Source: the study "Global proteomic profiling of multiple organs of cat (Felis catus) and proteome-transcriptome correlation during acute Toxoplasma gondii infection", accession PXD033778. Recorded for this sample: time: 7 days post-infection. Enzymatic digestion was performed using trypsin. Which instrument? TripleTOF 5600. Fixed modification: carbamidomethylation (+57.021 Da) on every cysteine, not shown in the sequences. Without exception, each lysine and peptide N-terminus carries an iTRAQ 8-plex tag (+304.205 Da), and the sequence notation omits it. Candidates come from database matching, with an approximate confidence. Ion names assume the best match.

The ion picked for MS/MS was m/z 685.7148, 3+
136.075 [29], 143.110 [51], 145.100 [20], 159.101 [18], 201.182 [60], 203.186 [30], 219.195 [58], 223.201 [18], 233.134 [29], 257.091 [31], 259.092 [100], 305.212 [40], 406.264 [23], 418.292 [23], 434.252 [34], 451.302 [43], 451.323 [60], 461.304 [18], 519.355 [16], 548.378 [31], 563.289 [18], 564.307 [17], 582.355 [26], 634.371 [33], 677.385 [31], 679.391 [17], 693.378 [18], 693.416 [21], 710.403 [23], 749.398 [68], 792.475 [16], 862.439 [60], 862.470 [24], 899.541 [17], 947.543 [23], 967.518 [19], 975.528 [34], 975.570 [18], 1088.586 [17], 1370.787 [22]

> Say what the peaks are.
y1 (451.32) | y2 (582.36) | y3 (710.40) | y5 (967.52) | b1 (434.25) | b2 (563.29) | b5 (862.44) | b6 (975.53) | b7 (1088.59) | y3-NH3 (693.38) | a1 (406.26) | whole tag (305.21)

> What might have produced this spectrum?
EELEGLIQEQMK
Match confidence: firm
Alternative assignments: none